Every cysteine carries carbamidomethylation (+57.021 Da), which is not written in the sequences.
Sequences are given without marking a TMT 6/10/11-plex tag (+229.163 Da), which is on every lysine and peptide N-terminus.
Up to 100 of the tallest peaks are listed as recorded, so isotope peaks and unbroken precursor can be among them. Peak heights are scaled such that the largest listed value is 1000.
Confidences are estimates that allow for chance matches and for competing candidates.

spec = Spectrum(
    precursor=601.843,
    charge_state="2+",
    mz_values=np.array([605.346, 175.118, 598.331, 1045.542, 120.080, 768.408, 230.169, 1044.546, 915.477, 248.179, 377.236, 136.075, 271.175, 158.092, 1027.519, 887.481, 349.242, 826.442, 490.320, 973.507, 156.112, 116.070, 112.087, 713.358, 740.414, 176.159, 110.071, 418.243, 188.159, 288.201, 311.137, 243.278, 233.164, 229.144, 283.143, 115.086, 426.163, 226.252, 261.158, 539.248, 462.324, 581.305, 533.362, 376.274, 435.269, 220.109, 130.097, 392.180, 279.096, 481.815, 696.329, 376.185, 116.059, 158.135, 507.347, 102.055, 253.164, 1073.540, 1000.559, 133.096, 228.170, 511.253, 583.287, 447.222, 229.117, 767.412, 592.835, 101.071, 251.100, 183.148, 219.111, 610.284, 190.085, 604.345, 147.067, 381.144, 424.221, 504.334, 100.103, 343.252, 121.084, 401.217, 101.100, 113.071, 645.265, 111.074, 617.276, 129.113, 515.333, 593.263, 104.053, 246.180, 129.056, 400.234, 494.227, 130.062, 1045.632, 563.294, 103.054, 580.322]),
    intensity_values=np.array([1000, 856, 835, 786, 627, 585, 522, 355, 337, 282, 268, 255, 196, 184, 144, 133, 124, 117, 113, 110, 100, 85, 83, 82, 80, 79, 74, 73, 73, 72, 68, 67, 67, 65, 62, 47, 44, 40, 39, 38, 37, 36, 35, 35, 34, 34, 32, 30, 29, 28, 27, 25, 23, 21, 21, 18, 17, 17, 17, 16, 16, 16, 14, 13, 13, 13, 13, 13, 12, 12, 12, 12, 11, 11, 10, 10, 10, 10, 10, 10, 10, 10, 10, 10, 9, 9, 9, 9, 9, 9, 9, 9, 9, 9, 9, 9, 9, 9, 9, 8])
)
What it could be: {"FIDYFLR": 0.99}
Formula: C57[13C]4H88N11[15N]O13
Calculated monoisotopic mass: 1201.6698 Da
Explained intensity: 70%
Protein: Thiaminase-2/PQQC domain-containing protein (NEMVEDRAFT_v1g240789, A7RUI4)
Protein positions: 218-224
Species: Nematostella vectensis
Neutral mass: 1201.671 Da
Order taken from the database: none
Fragment annotation: 605.346 b3, 175.118 y1, 598.331 y4, 120.080 imm F, 768.408 b4, 230.169 whole tag, 915.477 b5, 377.236 b1, 136.075 imm Y, 271.175 y2-NH3, 158.092 y1-NH3, 887.481 a5, 349.242 a1, 826.442 y6, 490.320 b2, 112.087 imm R-NH3, 713.358 y5, 740.414 a4, 418.243 y3-NH3, 288.201 y2, 311.137 internal YF, 233.164 internal FL-CO, 283.143 internal YF-CO, 426.163 internal DYF, 261.158 internal FL, 539.248 internal IDYF, 462.324 a2, 581.305 y4-NH3, 435.269 y3, 392.180 internal IDY, 279.096 internal DY, 696.329 y5-NH3, 229.117 internal ID, 592.835 p-H2O^2, 251.100 internal DY-CO, 424.221 internal YFL, 121.084 imm F+i, 129.113 imm R, 580.322 y4-H2O

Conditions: This one is from Nematostella vectensis. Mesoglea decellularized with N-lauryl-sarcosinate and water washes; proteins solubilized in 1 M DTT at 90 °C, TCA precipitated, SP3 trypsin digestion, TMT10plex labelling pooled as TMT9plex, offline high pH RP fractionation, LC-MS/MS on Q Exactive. Recorded for this sample: material: decellularized mesoglea (extracellular matrix). Protease: trypsin. Source instrument: Q Exactive.